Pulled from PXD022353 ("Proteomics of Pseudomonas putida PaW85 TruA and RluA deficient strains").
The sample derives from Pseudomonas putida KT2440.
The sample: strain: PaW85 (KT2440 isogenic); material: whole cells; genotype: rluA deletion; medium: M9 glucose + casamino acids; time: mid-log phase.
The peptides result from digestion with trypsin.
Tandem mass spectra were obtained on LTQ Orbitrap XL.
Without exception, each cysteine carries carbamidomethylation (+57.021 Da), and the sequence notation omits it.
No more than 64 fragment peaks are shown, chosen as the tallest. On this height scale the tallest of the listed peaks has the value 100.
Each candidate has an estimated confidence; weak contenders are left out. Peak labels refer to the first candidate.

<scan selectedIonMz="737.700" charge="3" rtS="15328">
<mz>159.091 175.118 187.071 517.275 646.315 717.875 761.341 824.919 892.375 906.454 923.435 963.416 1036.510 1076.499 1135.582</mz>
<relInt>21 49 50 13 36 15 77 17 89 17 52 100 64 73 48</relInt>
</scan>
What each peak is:
159.091	immonium W
175.118	y1
517.275	y4
646.315	y5
761.341	y6
892.375	y7
923.435	b9
963.416	y8
1036.510	b10
1076.499	y9
1135.582	b11
Putative peptide: (pyro)-QGKNPTWAGLVLAMDELNDR
Posterior probability: 90%
Modified residues: cyclisation to pyroglutamate on the N-terminus | Molecular formula: C96H151N27O31S | Theoretical neutral mass: 2210.0790 Da | Matched intensity: 86% | Bond coverage: 9 of 19 | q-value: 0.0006 | Residues the ladder does not order: Q1-G9, L17-D19